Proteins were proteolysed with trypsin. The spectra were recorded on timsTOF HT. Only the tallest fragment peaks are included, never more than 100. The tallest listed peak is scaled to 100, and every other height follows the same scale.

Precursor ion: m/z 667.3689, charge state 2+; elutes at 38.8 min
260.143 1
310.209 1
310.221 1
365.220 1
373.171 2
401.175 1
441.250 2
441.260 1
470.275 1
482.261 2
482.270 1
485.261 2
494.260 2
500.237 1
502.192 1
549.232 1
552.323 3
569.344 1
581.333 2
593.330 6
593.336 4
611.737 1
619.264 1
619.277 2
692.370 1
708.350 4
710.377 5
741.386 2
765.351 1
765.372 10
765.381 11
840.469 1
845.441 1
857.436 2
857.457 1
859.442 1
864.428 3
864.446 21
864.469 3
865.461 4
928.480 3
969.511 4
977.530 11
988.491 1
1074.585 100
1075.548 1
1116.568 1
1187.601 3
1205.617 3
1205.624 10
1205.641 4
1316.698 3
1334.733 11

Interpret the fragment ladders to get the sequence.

The 2+ precursor at m/z 667.3689 corresponds to a neutral mass of 1332.723 Da.

y series, C-terminal end first, starting from the mass of water plus a proton (19.018):
y? 365.220: +346.202 = a gap (residues unknown)
y? 494.260: +129.040 = E
y? 593.330: +99.070 = V
y? 708.350: +115.020 = D
y? 765.381: +57.031 = G
y? 864.446: +99.065 = V
y? 977.530: +113.084 = L/I
y? 1074.585: +97.055 = P
y? 1205.624: +131.039 = M
Last y -> MH+ (whole peptide): 128.11 = K

Starting from a proton (1.007), the b series reads from the N-terminus:
b2 260.143: +259.136 = a gap consistent with K + M
b4 470.275: +210.132 = a gap consistent with L/I + P
b5 569.344: +99.069 = V
b7 741.386: +172.042 = a gap consistent with D + G
b8 840.469: +99.083 = V
b9 969.511: +129.042 = E
b10 1116.568: +147.057 = F
b11 1187.601: +71.033 = A
From: last b ion; to: whole peptide (MH+ - H2O); difference: 128.12 = K

The peptide KMPLVGDVEFAK is the match, with a theoretical mass of 1332.711 Da. Telling L from I takes more than these masses.

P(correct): 99%
Assignments:
m/z 260.143: b2+
m/z 365.220: y3+
m/z 441.250: MPLV internal
m/z 470.275: b4+
m/z 482.261: PLVGD internal
m/z 485.261: b9++
m/z 494.260: y4+
m/z 552.323: b5-NH3+
m/z 569.344: b5+
m/z 581.333: PLVGDV internal
m/z 593.330: y5+
m/z 708.350: y6+
m/z 741.386: b7+
m/z 765.381: y7+
m/z 840.469: b8+
m/z 864.446: y8+
m/z 969.511: b9+
m/z 977.530: y9+
m/z 1074.585: y10+
m/z 1116.568: b10+
m/z 1187.601: b11+
m/z 1205.624: y11+